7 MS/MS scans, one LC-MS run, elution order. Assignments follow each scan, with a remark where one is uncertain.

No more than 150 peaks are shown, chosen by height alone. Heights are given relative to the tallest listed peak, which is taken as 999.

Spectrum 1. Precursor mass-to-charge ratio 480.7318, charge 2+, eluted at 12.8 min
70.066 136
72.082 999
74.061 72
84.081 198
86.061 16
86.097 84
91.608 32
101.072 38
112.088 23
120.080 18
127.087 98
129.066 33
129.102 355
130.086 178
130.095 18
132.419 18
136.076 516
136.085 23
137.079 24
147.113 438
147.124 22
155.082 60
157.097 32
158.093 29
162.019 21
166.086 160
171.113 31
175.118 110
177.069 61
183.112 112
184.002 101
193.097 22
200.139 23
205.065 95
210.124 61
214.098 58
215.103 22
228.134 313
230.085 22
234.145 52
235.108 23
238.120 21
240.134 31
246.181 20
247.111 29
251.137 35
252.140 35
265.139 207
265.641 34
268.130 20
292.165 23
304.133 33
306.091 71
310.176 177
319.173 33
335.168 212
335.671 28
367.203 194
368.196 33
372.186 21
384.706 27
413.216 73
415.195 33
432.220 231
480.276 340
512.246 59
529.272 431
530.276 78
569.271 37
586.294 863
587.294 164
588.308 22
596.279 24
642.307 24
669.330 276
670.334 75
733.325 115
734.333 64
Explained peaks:
- 70.066: P immonium
- 72.082: V immonium
- 101.072: a2
- 112.088: R-NH3 immonium
- 127.087: GP-CO internal
- 129.066: b2
- 129.102: GV-CO internal
- 155.082: GP internal
- 157.097: GV internal
- 158.093: y1-NH3
- 175.118: y1
- 177.069: M(+15.99)G-CO internal
- 200.139: a3
- 205.065: M(+15.99)G internal
- 210.124: b3-H2O
- 228.134: b3
- 247.111: VM(+15.99) internal
- 265.139: y5^2
- 265.641: y5^2 iso1
- 268.130: GPP(+15.99) internal
- 304.133: GVM(+15.99) internal
- 319.173: y3
- 368.196: b5-CH4SO
- 415.195: y4-NH3
- 432.220: y4
- 512.246: y5-NH3
- 529.272: y5
- 530.276: y5 iso1
- 569.271: y6-NH3
- 586.294: y6
- 587.294: y6 iso1
- 669.330: y7-CH4SO
- 670.334: y7-CH4SO iso1
- 733.325: y7
- 734.333: y7 iso1
Call: AGVM(+15.99)GPP(+15.99)GSR - medium, 75%

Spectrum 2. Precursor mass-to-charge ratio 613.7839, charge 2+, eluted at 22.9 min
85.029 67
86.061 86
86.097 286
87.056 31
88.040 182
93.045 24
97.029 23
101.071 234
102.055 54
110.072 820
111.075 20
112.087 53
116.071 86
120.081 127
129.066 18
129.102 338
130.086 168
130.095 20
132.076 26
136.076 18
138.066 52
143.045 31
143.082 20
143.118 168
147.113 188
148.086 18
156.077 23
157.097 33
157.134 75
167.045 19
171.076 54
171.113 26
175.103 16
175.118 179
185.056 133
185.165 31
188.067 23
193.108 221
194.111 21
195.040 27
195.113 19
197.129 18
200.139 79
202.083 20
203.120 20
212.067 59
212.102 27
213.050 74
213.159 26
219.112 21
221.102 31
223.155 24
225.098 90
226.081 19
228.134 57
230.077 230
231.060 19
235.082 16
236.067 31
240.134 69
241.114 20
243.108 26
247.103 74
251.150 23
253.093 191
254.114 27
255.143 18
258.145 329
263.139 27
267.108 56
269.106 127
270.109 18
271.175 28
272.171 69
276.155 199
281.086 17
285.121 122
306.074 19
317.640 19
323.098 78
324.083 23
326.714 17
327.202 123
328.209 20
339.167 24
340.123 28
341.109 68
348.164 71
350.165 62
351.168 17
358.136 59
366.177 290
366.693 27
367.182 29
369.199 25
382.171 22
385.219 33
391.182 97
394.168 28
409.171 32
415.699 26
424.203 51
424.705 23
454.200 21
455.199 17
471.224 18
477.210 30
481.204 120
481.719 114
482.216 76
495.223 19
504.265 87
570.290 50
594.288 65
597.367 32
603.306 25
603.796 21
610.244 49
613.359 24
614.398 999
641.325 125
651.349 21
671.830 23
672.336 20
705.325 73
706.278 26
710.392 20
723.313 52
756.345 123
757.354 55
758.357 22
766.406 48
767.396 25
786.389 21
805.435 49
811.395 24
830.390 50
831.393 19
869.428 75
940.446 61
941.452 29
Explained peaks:
- 86.097: L/I immonium
- 87.056: a1
- 88.040: D immonium
- 101.071: Q immonium
- 102.055: E immonium
- 110.072: H immonium
- 111.075: H immonium iso1
- 129.102: y1-H2O
- 130.086: y1-NH3
- 147.113: y1
- 202.083: a2
- 212.067: b2-H2O
- 213.050: b2-NH3
- 230.077: b2
- 258.145: y2-H2O
- 276.155: y2
- 340.123: b3-H2O
- 341.109: b3-NH3
- 358.136: b3
- 366.177: IDH internal
- 367.182: IDH internal iso1
- 391.182: y3
- 471.224: b4
- 481.204: DHID internal
- 495.223: HIDE internal
- 504.265: y4
- 641.325: y5
- 706.278: b6-NH3
- 756.345: y6
- 757.354: y6 iso1
- 758.357: y6 iso2
- 869.428: y7
Call: NN(+0.98)QIDHIDEK - medium, 70%; or N(+0.98)NQIDHIDEK - very low, 30%

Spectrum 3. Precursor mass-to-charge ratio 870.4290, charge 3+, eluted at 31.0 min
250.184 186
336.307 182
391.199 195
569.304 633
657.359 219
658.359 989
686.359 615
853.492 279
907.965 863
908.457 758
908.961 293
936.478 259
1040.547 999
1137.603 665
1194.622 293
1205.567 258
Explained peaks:
- 569.304: y11^2
- 907.965: y20^2
- 936.478: y21^2
- 1040.547: y10
- 1137.603: y11
- 1194.622: y12
Call: GEGGPP(+15.99)GVAGPPGGSGPAGPP(+15.99)GPQGVKGER - very low, 35%

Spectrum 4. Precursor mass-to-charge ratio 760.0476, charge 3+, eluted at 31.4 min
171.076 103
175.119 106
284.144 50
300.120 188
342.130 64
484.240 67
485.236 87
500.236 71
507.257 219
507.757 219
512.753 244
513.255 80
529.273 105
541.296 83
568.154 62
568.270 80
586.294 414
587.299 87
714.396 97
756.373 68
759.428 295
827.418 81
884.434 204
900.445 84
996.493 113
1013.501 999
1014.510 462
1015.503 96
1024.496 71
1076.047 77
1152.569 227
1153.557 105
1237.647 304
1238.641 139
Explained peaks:
- 171.076: P(+15.99)G internal
- 175.119: y1
- 300.120: P(+15.99)GE internal
- 485.236: P(+15.99)GEKG internal
- 507.257: y10^2
- 507.757: y10^2 iso1
- 529.273: y5
- 568.270: b13-NH3^2
- 586.294: y6
- 587.299: y6 iso1
- 714.396: y7
- 756.373: b8
- 827.418: b9
- 884.434: b10
- 900.445: y9
- 996.493: y10-NH3
- 1013.501: y10
- 1014.510: y10 iso1
- 1152.569: b13
Call: GAP(+15.99)GFRGPAGPNGIP(+15.99)GEKGPAGER - very low, 35%

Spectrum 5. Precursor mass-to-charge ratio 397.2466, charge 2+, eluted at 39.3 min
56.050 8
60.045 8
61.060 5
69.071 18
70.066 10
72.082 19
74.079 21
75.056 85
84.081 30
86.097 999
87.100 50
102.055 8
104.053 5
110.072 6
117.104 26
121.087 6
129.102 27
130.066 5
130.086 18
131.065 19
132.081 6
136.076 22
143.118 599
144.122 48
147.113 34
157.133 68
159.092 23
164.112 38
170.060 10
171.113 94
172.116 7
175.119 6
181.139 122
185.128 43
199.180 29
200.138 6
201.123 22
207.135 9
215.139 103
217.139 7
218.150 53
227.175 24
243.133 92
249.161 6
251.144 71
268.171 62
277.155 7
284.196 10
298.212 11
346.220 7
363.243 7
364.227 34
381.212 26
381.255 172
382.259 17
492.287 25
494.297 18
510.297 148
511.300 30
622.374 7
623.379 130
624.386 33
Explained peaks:
- 60.045: S immonium
- 72.082: V immonium
- 86.097: L/I immonium
- 87.100: L/I immonium iso1
- 102.055: E immonium
- 157.133: a2
- 164.112: y1-NH3
- 181.139: y1
- 185.128: b2
- 201.123: SI internal
- 284.196: b3
- 363.243: y3-H2O
- 364.227: y3-NH3
- 381.255: y3
- 382.259: y3 iso1
- 492.287: y4-H2O
- 510.297: y4
- 511.300: y4 iso1
Call: AIVESIR(+6.02) - fairly high, 95%
Mods: a heavy SILAC label on R7
Matched intensity: 50%

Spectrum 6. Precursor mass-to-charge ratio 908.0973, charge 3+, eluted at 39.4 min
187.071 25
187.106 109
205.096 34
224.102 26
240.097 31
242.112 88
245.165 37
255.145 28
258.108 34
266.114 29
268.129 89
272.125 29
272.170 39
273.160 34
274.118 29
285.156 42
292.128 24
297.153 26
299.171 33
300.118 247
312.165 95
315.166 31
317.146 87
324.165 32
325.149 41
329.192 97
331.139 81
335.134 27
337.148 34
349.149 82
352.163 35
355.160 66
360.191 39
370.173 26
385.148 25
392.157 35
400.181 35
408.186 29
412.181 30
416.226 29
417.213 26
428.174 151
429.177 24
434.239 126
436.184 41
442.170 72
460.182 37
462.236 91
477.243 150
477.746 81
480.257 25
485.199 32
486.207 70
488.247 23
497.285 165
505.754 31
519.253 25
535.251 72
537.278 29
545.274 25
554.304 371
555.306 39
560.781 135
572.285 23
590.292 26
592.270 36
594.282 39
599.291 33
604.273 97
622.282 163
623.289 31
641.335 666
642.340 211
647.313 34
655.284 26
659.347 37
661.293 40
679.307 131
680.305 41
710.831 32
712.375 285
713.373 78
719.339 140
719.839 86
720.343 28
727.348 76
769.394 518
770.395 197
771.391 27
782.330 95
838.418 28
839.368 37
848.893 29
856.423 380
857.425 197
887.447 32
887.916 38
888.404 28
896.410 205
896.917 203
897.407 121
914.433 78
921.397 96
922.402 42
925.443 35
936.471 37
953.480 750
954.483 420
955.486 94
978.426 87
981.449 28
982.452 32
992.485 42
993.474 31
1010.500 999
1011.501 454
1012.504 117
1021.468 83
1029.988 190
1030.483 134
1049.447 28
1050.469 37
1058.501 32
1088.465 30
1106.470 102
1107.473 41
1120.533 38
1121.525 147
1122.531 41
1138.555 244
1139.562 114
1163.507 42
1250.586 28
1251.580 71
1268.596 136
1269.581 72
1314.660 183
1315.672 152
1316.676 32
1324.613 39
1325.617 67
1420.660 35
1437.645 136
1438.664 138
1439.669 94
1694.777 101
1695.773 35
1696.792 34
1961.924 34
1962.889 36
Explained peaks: no assignments
Call: no confident match

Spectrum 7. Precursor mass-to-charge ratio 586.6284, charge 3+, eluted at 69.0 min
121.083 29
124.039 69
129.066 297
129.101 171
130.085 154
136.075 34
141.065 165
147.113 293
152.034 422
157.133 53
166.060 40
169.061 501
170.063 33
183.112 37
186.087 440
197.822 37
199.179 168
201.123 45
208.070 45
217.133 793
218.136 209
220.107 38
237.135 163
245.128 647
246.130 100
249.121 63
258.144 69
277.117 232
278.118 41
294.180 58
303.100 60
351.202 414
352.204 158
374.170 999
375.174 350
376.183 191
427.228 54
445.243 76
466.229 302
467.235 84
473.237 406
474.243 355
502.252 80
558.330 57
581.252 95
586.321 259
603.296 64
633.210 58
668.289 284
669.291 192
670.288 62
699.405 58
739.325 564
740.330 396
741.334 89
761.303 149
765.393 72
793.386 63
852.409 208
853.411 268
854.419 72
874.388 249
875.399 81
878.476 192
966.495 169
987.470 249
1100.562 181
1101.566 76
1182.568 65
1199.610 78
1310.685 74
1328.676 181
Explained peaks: no assignments
Call: none found

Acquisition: The sample was taken from Homo sapiens. The proteins had been digested by trypsin. The data come from LTQ Orbitrap Velos.